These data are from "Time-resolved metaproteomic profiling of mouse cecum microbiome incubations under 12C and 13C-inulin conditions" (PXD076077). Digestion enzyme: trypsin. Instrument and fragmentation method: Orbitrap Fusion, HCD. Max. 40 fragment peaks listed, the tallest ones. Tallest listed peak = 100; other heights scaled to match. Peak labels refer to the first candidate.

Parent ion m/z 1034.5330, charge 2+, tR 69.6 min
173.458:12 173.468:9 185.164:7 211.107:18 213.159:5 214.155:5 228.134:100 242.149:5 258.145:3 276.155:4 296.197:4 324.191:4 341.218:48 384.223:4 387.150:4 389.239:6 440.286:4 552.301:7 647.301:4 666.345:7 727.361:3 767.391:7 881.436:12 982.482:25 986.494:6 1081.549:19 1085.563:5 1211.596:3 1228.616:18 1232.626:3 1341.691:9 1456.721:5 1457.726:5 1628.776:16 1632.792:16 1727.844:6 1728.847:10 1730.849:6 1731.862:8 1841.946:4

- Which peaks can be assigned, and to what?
  276.155 (y2); 389.239 (y3); 552.301 (y4); 666.345 (y5); 767.391 (y6); 881.436 (y7); 982.482 (y8); 1081.549 (y9); 1228.616 (y10); 1341.691 (y11); 1456.721 (y12); 1628.776 (y14); 1727.844 (y15); 228.134 (b2); 341.218 (b3); 440.286 (b4); 727.361 (b7); 258.145 (y2-H2O); 1211.596 (y10-NH3); 211.107 (b2-NH3); 324.191 (b3-NH3); 185.164 (int IV-CO); 213.159 (int IV); 214.155 (int QI-CO); 242.149 (int QI); 387.150 (int VGDD); 1457.726 (y12 isotope); 1728.847 (y15 isotope)

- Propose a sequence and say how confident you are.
  VQIVGDDLFVTNTNYLEK (confident)